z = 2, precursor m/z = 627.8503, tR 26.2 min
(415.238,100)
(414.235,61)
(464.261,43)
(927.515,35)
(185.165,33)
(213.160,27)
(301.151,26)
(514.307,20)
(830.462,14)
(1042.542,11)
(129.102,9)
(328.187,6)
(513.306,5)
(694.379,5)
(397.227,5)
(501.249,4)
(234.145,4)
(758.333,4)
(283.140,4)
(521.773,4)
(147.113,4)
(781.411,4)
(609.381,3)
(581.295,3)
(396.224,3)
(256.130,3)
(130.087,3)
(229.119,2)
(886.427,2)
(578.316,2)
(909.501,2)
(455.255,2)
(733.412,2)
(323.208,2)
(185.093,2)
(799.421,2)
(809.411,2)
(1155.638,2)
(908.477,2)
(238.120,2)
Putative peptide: VLDPPKEELSK
Posterior probability: 99%
Alternatives: -
PTMs: none
Monoisotopic mass: 1253.6867 Da
Precursor error: -0.5 ppm
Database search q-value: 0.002
Termini: one end was not made by the enzyme
Order not shown by the fragments: K6-E8
Assigned peaks: 464.26: y8^2 | 927.52: y8 | 185.17: a2 | 213.16: b2 | 830.46: y7 | 1042.54: y9 | 129.10: y1-18 | 328.19: b3 | 694.38: PPKEEL internal | 234.15: y2 | 521.77: y9^2 | 147.11: y1 | 581.30: PPKEE internal | 130.09: y1-17 | 229.12: LD internal | 578.32: y10^2 | 909.50: y8-18 | 455.26: y8-18^2 | 733.41: y6 | 323.21: PPK internal | 908.48: b8

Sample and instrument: Protease: trypsin. The data come from LTQ Orbitrap Elite.